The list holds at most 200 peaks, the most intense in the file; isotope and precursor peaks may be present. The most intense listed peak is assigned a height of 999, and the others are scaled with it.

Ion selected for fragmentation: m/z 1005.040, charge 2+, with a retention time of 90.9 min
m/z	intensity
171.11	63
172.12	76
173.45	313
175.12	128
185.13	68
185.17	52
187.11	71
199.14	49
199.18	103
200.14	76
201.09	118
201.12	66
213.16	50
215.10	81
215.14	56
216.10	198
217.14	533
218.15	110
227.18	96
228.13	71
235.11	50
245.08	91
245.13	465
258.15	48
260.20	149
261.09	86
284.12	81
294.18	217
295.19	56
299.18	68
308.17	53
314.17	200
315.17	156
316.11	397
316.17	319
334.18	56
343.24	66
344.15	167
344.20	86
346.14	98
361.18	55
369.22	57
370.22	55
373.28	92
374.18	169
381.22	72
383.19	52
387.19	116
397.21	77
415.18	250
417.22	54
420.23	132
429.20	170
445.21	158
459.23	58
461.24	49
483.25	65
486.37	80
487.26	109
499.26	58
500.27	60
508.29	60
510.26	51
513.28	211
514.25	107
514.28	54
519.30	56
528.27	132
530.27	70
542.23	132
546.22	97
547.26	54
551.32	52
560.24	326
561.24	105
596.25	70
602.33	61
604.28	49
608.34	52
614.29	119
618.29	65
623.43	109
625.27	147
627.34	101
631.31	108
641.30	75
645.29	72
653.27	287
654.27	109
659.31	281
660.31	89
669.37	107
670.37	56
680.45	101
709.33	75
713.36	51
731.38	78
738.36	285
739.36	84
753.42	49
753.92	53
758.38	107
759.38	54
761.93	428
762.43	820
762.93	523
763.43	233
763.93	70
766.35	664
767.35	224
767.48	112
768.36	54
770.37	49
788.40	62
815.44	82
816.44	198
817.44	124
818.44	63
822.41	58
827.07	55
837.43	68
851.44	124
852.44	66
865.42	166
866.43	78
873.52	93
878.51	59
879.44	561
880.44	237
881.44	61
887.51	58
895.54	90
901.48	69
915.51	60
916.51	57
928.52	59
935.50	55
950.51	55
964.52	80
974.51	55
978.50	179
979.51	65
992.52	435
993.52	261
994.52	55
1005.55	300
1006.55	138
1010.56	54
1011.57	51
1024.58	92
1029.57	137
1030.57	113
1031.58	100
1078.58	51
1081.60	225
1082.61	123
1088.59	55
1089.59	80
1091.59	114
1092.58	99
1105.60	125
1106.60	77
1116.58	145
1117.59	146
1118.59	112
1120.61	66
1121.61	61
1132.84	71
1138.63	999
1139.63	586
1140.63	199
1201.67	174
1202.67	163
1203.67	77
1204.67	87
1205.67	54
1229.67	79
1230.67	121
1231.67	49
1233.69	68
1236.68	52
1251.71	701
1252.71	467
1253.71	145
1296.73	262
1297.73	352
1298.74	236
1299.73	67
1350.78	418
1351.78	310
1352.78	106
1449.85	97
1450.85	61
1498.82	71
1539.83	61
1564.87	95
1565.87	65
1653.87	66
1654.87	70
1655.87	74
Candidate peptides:
1. MLAEDVVIGGEQSGHIILK (prob. 0.50)
2. MIAEDVVIGGEQSGHIILK (prob. 0.50)
These differ only by I and L, which have the same mass.
Assignments, taking the likeliest candidate:
ion	m/z
a2	217.14
int. IGG	228.13
b2	245.13
y2	260.20
int. GHI	308.17
int. LAE	314.17
int. AED	316.11
b3	316.17
int. EDV	344.15
y3	373.28
int. AEDV	415.18
a4	417.22
int. LAED	429.20
b4	445.21
y4	486.37
b5-H2O	542.23
b5	560.24
b5 isotope	561.24
y5	623.43
a6	631.31
b6-H2O	641.30
b6	659.31
b6 isotope	660.31
y6	680.45
b7	758.38
b7 isotope	759.38
y7	767.48
y8-NH3	878.51
y8	895.54
y9	1024.58
y10	1081.60
y10 isotope	1082.61
y11-H2O	1120.61
y11-H2O isotope	1121.61
y11	1138.63
y11 isotope	1139.63
y11 2nd isotope	1140.63
y12-H2O	1233.69
y12	1251.71
y12 isotope	1252.71
y12 2nd isotope	1253.71
y13	1350.78
y13 isotope	1351.78
y13 2nd isotope	1352.78
y14	1449.85
y14 isotope	1450.85
y15	1564.87
y15 isotope	1565.87

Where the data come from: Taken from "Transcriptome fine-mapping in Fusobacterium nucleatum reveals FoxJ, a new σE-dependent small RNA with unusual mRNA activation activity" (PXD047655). The biological material was derived from Fusobacterium nucleatum subsp. nucleatum ATCC 23726. Sample details: strain: ATCC 23726; material: cells; genome: NZ_CP028109.1. Protein cleavage by trypsin. The peptide ions were fragmented by HCD; the mass spectrometer was Orbitrap Fusion.